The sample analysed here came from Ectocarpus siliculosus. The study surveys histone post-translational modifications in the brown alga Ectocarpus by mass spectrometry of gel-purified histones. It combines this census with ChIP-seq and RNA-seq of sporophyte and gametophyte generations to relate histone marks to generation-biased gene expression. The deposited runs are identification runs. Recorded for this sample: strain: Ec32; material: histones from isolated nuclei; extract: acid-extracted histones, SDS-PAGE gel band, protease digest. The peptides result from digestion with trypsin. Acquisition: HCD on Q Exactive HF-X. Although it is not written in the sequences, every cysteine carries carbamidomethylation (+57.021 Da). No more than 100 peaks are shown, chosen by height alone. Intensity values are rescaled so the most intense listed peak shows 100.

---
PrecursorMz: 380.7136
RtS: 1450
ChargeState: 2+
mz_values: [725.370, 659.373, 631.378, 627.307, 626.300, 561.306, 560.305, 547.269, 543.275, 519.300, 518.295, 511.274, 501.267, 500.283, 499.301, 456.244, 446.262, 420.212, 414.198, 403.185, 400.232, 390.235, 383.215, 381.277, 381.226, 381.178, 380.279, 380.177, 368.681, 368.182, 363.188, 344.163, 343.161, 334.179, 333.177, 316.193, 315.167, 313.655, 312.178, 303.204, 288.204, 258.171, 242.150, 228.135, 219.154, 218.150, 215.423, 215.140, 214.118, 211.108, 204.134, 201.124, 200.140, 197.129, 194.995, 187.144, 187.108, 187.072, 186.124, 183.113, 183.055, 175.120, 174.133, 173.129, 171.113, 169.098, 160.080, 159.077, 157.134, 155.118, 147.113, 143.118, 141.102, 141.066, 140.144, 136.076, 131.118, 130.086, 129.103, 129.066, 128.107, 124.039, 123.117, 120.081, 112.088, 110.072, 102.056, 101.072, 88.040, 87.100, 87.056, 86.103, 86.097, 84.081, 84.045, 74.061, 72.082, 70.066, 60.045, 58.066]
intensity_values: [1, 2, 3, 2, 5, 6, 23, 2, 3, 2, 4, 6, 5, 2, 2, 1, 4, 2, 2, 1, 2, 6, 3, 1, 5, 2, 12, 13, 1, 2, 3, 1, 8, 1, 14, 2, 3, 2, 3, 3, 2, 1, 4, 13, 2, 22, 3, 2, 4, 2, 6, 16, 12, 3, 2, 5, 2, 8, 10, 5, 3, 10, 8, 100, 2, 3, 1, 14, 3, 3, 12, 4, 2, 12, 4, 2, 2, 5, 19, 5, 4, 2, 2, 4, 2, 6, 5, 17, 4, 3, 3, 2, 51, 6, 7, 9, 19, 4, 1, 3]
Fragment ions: 147.113 y1; 218.150 y2; 333.177 y3; 446.262 y4; 560.305 y5; 659.373 y6; 201.124 b2; 315.167 b3; 543.275 b5; 129.103 y1-H2O; 130.086 y1-NH3; 200.140 y2-H2O; 183.113 b2-H2O; 74.061 a1; 173.129 a2; 159.077 DA-CO internal; 186.124 VN-CO internal; 187.072 DA internal; 214.118 VN internal; 228.135 NI internal; 343.161 NID internal; 414.198 NIDA internal; 72.082 imm V; 84.081 imm K-NH3; 86.097 imm L/I; 87.056 imm N; 88.040 imm D; 87.100 imm L/I 13C; 160.080 DA-CO internal 13C; 174.133 a2 13C; 219.154 y2 13C; 334.179 y3 13C; 344.163 NID internal 13C; 561.306 y5 13C
ID: TVNIDAK
Probability: 99%
Modifications: none
Intensity explained: 63%
Cleavages seen: 6 of 6
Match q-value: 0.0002
Protein match: Adenylate kinase (adenylate, D7FV44)
Measured neutral mass: 759.413 Da